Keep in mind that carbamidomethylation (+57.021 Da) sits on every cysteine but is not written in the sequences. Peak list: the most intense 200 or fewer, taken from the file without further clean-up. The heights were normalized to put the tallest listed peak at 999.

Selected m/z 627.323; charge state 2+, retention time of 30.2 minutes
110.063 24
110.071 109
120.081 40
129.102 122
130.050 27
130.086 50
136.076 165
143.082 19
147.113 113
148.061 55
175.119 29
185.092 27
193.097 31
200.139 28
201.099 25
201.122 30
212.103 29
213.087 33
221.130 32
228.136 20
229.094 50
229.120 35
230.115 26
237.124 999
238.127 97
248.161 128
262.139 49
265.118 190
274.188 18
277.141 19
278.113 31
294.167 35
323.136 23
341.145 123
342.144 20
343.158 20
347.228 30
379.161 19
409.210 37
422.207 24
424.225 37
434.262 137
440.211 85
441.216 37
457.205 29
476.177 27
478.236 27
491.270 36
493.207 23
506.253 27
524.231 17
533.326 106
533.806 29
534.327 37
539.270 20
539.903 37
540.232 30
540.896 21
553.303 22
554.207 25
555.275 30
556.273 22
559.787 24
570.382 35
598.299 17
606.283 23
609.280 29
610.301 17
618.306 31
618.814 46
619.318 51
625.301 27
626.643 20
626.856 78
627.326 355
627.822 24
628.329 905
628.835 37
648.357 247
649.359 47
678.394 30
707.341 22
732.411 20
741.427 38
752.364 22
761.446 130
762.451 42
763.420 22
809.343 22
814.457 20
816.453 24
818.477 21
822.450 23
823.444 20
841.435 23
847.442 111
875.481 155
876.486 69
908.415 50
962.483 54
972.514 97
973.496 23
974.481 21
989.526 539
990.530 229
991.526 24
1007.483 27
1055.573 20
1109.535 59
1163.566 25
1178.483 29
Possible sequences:
1) TYNNLDVSVTK | 99%
Modifications: none
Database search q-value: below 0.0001
From protein: 5'-AMP-activated protein kinase subunit gamma-1 (Prkag1, O54950)
Location: 253-263
Protein's organism: Mus musculus
Measured neutral mass: 1252.631 Da
Order taken from the database: T1-Y2
Annotation: 237.12 is a2, 989.53 is y9, 627.33 is parent++, 648.36 is y6, 990.53 is y9 M+1, 265.12 is b2, 136.08 is immonium Y, 875.48 is y8, 434.26 is y4, 761.45 is y7, 248.16 is y2, 129.10 is y1-H2O, 147.11 is y1, 533.33 is y5, 238.13 is a2 M+1, 972.51 is y9-NH3, 876.49 is y8 M+1, 619.32 is parent-NH3++ M+1, 130.09 is y1-NH3, 229.09 is NN internal, 649.36 is y6 M+1, 618.81 is parent-NH3++, 762.45 is y7 M+1, 534.33 is y5 M+1, 229.12 is LD internal, 618.31 is parent-H2O++, 278.11 is YN internal, 201.12 is VT internal, 347.23 is y3, 457.21 is NNLD internal, 200.14 is NL-CO internal, 476.18 is b4-NH3, 201.10 is NN-CO internal, 627.82 is parent++ M+1, 991.53 is y9 M+2, 493.21 is b4, 606.28 is b5, 228.14 is NL internal, 379.16 is b3

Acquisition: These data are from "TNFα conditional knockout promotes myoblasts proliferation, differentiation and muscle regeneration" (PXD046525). Sample species: Mus musculus. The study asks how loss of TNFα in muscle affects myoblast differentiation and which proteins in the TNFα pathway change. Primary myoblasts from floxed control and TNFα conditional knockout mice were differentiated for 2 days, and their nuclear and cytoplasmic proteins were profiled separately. Conditions of this sample: material: primary myoblasts; genotype: floxed control (Tnf flox); time: 2 days differentiation; extract: nuclear protein fraction. Cleavage enzyme: trypsin. Spectra were acquired by HCD fragmentation; the instrument was Orbitrap Exploris 480.